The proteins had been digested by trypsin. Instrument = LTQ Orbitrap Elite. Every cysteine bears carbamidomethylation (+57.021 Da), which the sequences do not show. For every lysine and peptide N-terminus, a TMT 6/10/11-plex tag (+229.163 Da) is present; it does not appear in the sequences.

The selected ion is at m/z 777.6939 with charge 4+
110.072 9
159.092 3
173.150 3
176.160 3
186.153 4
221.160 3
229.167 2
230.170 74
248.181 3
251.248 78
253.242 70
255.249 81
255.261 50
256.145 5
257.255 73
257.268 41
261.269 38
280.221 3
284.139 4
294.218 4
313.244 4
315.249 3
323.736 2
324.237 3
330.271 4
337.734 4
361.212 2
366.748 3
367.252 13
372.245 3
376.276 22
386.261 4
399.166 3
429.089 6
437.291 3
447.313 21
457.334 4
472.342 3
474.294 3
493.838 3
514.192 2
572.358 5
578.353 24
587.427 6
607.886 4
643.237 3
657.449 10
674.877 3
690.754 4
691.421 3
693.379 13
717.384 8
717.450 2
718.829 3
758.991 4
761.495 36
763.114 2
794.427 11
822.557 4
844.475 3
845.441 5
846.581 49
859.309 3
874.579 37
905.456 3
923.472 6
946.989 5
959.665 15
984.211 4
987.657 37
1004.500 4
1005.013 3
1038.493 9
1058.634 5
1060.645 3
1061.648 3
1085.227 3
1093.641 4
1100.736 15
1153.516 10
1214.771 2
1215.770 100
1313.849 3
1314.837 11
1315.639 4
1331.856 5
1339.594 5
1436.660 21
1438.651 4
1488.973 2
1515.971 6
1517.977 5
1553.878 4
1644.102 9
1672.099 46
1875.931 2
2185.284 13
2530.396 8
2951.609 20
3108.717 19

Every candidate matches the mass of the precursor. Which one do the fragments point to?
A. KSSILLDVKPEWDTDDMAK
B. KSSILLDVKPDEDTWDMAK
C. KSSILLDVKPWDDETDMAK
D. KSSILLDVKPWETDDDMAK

Answer: C, KSSILLDVKPWDDETDMAK.

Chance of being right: 95%
Identified fragments: 376.276 is y1 +K, 447.313 is y2 +A, 578.353 is y3 +M, 693.379 is y4 +D, 794.427 is y5 +T, 923.472 is y6 +E, 1038.493 is y7 +D, 1153.516 is y8 +D, 1339.594 is y9 +W, 1436.660 is y10 +P, 718.829 is y10^2+, 946.989 is y12^2+ +VK, 1004.500 is y13^2+ +D, 587.427 is b1 +K, 294.218 is b1^2+, 337.734 is b2^2+ +S, 761.495 is b3 +S, 874.579 is b4 +I, 987.657 is b5 +L, 1100.736 is b6 +L, 1215.770 is b7 +D, 1314.837 is b8 +V, 1672.099 is b9 +K, 690.754 is b12^3+ +PWD, 2185.284 is b13 +D, 2530.396 is b16 +ETD, 905.456 is y6-H2O, 1875.931 is y12-NH3, 372.245 is b3-H2O^2+, 846.581 is a4, 959.665 is a5, 1644.102 is a9, 399.166 is int. PWD, 514.192 is int. PWDD, 572.358 is int. DVK, 643.237 is int. PWDDE, 159.092 is immonium W, 230.170 is cleaved tag